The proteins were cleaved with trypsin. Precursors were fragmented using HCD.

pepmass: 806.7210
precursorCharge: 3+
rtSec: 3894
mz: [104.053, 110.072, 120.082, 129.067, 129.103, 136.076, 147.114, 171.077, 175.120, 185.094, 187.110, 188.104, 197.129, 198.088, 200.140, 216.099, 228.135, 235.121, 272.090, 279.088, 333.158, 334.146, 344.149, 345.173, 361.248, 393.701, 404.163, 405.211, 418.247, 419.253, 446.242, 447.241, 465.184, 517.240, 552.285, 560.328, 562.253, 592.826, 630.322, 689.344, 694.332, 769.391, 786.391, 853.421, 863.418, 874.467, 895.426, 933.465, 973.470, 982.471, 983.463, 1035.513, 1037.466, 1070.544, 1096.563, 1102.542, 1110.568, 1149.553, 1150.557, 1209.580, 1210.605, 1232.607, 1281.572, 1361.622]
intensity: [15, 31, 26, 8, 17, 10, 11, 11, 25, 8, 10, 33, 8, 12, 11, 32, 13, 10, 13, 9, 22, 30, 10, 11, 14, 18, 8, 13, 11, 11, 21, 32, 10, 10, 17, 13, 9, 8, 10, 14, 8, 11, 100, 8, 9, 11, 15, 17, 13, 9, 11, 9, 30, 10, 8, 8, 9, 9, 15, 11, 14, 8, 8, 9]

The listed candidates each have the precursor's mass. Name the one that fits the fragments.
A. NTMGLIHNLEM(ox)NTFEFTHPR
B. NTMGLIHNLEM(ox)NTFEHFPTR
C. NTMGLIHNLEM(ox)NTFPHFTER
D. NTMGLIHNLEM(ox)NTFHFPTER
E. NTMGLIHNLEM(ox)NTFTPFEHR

NTMGLIHNLEM(ox)NTFPHFTER, candidate C. Counting the matched b and y ions gives 8 for A, 8 for B, 12 for C, 9 for D and 8 for E.

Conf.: 98%
Identified fragments:
- y6, 786.391
- a2, 188.104
- b2, 216.099
- imm(H), 110.072
- imm(F), 120.082
- y1, 175.120
- y6^2, 393.701
- y7, 933.465
- y4, 552.285
- imm(M), 104.053
- y5, 689.344
- int(NL), 228.135
- y3, 405.211
- b2-18, 198.088
- y5^2, 345.173
- int(NL-28), 200.140
- precursor^2, 1209.580
- b6, 630.322
- b5, 517.240
- int(PH), 235.121
- b8-18, 863.418
- b4, 404.163